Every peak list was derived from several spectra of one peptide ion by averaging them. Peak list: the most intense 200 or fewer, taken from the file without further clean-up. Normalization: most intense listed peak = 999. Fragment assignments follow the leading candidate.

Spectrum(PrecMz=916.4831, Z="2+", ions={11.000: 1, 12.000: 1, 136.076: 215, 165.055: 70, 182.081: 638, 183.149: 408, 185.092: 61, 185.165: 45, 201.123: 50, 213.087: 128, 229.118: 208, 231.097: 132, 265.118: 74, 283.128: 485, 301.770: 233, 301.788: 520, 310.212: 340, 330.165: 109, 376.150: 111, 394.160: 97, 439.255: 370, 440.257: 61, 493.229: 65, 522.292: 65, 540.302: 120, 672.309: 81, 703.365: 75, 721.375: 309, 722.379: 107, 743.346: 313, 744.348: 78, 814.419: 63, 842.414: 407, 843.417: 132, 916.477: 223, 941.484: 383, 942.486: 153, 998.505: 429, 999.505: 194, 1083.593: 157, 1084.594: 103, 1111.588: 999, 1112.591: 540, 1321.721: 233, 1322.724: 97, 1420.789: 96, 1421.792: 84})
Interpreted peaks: 182.081: y_1, 283.128: y_2, 721.375: y_6, 672.309: b_6, 743.346: b_7, 842.414: b_8, 941.484: b_9, 998.505: b_10, 1111.588: b_11, 1321.721: b_13, 1420.789: b_14, 265.118: y_2-H2O, 394.160: y_3-H2O, 493.229: y_4-H2O, 703.365: y_6-H2O, 814.419: a_8, 1083.593: a_11, 916.477: parent++, 201.123: VE-CO internal, 213.087: ET-H2O internal, 229.118: VE internal, 231.097: ET internal, 310.212: PLV internal, 330.165: VET internal, 439.255: PLVE internal, 540.302: PLVET internal, 136.076: imm. Y, 440.257: PLVE internal isotope, 722.379: y_6 isotope, 744.348: b_7 isotope, 843.417: b_8 isotope, 942.486: b_9 isotope, 999.505: b_10 isotope, 1084.594: a_11 isotope, 1112.591: b_11 isotope, 1322.724: b_13 isotope, 1421.792: b_14 isotope
Best candidate: INGSYHAVVGLPLVETY
Estimated probability: 0.99
Modifications: none
Chemical formula: C85H130N20O25
Monoisotopic mass: 1830.9516 Da
Bonds covered: 10 of 16
Protein: dTTP/UTP pyrophosphatase (yhdE, P25536)
Position in protein: 163-179
Order taken from the database: I1-H6, P12-L13

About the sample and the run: The sample under study is from Escherichia coli. Method used for fragmentation: HCD.